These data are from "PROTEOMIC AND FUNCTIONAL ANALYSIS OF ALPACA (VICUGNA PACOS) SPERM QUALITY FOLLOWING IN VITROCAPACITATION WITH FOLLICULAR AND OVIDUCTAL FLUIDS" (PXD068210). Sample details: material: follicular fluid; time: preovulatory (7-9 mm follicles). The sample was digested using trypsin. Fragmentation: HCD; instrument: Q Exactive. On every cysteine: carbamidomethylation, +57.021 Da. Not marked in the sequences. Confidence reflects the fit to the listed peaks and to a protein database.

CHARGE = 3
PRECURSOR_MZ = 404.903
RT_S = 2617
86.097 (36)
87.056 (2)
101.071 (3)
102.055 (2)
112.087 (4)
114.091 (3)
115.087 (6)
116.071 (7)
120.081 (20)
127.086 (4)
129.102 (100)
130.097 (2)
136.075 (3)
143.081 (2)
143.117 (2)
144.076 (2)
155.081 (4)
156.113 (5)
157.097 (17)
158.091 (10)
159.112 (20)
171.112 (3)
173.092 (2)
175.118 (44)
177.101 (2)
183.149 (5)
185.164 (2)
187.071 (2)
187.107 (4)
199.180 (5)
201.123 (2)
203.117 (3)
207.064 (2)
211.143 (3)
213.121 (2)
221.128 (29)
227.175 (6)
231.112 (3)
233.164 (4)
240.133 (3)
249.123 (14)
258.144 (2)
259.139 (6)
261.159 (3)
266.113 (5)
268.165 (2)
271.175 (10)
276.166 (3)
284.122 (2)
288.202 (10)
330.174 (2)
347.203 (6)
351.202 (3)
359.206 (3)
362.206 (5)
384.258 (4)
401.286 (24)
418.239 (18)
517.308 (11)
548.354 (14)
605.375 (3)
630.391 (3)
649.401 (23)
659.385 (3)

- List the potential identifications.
  - SVEGPLLVAATR	99%

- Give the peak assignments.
  - L/I immonium, 86.097
- E immonium, 102.055
- R-NH3 immonium, 112.087
- y(1)-NH3, 158.091
- a(2), 159.112
- y(1), 175.118
- b(2), 187.107
- y(2)-NH3, 259.139
- internal EGP-H2O, 266.113
- internal GPL, 268.165
- y(2), 276.166
- internal EGP, 284.122
- y(3)-NH3, 330.174
- y(3), 347.203
- y(4), 418.239
- y(5), 517.308
- y(6), 630.391

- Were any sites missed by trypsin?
  There are none.